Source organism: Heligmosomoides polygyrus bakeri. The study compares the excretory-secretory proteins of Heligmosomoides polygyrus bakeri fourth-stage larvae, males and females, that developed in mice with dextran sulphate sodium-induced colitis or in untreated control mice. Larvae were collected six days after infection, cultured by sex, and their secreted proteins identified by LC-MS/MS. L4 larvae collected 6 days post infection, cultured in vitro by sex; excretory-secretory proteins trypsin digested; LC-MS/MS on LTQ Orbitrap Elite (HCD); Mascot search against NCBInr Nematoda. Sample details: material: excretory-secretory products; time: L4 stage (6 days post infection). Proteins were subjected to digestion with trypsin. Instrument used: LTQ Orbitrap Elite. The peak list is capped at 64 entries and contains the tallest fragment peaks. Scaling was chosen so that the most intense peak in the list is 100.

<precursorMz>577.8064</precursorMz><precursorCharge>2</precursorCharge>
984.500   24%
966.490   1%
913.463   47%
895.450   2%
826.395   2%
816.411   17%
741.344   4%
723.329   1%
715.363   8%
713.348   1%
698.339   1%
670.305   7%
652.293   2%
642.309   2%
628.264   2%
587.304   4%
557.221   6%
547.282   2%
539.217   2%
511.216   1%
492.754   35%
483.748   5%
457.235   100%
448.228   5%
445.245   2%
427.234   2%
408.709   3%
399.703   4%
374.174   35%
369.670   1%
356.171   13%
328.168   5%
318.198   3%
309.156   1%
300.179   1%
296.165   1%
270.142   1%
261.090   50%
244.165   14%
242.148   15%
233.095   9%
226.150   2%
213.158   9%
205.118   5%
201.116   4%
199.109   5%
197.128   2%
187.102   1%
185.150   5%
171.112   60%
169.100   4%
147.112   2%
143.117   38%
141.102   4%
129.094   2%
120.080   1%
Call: AVAPTQDDLPK (0.99)
Modifications: none; Elemental formula: C50H83N13O18; Precursor error: +0.3 ppm; Share of listed intensity explained: 69%; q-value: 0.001; Organism: Heligmosomoides polygyrus; Order not fixed by the main ion series: A1-V2, D7-L9
Peak labels: y1+ (147.112), y2+ (244.165), y5+ (587.304), y6+ (715.363), y7+ (816.411), y7++ (408.709), y8+ (913.463), y8++ (457.235), y9+ (984.500), y9++ (492.754), b2+ (171.112), b3+ (242.148), y6-NH3+ (698.339), y7-H2O++ (399.703), y8-H2O+ (895.450), y8-H2O++ (448.228), y9-H2O+ (966.490), y9-H2O++ (483.748), a2+ (143.117), internal-PT (199.109), internal-PTQDD (557.221), internal-PTQDDL (670.305)